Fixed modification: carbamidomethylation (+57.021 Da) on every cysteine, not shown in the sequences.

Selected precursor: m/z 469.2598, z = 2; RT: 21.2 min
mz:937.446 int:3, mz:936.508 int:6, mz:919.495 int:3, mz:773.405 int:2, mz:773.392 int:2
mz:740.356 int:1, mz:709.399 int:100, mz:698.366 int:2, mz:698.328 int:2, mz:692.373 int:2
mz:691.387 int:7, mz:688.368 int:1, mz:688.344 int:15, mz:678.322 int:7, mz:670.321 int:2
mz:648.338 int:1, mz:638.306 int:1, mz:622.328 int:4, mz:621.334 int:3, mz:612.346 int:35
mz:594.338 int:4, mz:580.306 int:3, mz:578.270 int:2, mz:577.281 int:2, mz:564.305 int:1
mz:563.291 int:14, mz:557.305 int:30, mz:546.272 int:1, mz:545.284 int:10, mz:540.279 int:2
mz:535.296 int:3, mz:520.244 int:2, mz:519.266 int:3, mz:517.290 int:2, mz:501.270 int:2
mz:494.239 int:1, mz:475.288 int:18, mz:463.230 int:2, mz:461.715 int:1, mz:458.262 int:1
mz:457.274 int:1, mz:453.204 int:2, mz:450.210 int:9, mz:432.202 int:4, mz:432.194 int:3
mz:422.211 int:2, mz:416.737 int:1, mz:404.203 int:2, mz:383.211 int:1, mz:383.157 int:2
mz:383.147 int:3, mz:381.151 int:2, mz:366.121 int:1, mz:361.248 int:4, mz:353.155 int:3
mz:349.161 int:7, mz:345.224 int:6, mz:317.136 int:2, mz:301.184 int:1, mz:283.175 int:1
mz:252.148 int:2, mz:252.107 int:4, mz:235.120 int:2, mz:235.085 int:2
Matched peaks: 361.248 (y3+) | 475.288 (y4+) | 612.346 (y5+) | 709.399 (y6+) | 463.230 (b4+) | 678.322 (b6+) | 457.274 (y4-H2O+) | 458.262 (y4-NH3+) | 594.338 (y5-H2O+) | 691.387 (y6-H2O+) | 692.373 (y6-NH3+) | 773.392 (b7-H2O+) | 235.120 (internal PH) | 349.161 (internal PHN) | 353.155 (internal HNT) | 450.210 (internal PHNT) | 563.291 (internal PHNTL)
Possible sequences:
* DLPHNTLK, 99%
Precursor mass error: +2.3 ppm; Neutral mass: 936.505 Da; Stretches of unproven order: D1-L2, L7-K8
Further peaks fit a co-eluting peptide: NHMPDIGR [z=2] - 252.107 (b2+) | 345.224 (y3+) | 383.147 (b3+) | 557.305 (y5+) | 688.344 (y6+)

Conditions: The sample was obtained from Chryseobacterium nematophagum. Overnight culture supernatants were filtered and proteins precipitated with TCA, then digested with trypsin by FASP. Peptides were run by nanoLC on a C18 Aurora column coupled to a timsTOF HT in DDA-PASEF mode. Sample conditions: material: culture supernatant (secreted proteins); genotype: wild type; time: overnight culture; extract: TCA precipitation. Proteins were proteolysed with trypsin. These spectra were measured on timsTOF HT.